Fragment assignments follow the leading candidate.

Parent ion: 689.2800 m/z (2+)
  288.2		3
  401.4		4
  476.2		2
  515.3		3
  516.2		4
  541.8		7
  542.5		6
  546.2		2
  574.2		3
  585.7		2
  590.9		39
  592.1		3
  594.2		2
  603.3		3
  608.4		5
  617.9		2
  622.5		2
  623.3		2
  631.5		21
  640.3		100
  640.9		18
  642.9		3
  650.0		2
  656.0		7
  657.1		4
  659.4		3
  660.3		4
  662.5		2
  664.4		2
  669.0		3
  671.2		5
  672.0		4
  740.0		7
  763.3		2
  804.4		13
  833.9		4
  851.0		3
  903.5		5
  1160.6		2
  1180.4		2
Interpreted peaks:
288.2: y2
401.4: y3
516.2: y4
603.3: y5
804.4: y7
903.5: y8
574.2: b4
476.2: b4-H3PO4
671.2: b5-NH3
546.2: a4
640.3: parent-H3PO4²⁺
Top hit: M[Oxidation]S[Phospho]C[Carbamidomethyl]VNSSDILR
Confidence in the match: almost certain, 99%
Molecular formula: C50H89N16O23PS2 | Calculated mass: 1376.5466 Da | Precursor error: -0.8 ppm | Intensity explained: 46% | Bond coverage: 6 of 10 | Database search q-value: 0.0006 | Neutral mass: 1376.545 Da | Stretches of unproven order: M1-C3, N5-S6, L10-R11

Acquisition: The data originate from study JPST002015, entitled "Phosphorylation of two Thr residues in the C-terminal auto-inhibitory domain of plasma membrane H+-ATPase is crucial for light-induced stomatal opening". Biological source: Arabidopsis thaliana. Recorded for this sample: material: guard cell protoplasts; extract: phosphopeptides (HAMMOC enrichment). Digestion was done with trypsin. The instrument used was LTQ Orbitrap. Fragment masses are of low resolution, good to about 0.5 m/z.